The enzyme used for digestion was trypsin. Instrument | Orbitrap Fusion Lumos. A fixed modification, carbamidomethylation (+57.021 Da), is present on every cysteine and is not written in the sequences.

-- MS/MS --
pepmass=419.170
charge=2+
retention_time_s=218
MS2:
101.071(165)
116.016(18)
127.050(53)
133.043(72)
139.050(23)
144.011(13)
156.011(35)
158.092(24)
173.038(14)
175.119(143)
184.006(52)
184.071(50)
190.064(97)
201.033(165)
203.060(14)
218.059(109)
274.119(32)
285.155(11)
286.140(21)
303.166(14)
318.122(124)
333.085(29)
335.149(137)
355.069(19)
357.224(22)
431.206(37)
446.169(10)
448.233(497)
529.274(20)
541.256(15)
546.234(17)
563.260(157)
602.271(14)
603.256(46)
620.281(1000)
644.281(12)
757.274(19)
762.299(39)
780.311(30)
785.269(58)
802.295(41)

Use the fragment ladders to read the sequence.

In neutral form, the 2+ precursor at m/z 419.170 has a mass of 836.325 Da.

We read the y series from the C-terminus, starting from water plus a proton (19.018):
y1 175.119: +156.101 = R
y2 335.149: +160.030 = C(+57.02)
y3 448.233: +113.084 = L/I
y4 563.260: +115.027 = D
y5 620.281: +57.021 = G
y6 780.311: +160.030 = C(+57.02)
Difference between MH+ and the last y ion: 57.02 = G

GCGDLCR matches; calculated mass 836.327 Da. Note that the steps do not separate L from I.

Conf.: high
What each peak is:
133.04: immonium C(cam)
158.09: y1-NH3
175.12: y1
190.06: a2
218.06: b2
274.12: int. LC
286.14: int. GDL
318.12: y2-NH3
333.09: int. CGD
335.15: y2
431.21: y3-NH3
446.17: int. CGDL
448.23: y3
546.23: y4-NH3
563.26: y4
602.27: y5-H2O
603.26: y5-NH3
620.28: y5
762.30: y6-H2O
780.31: y6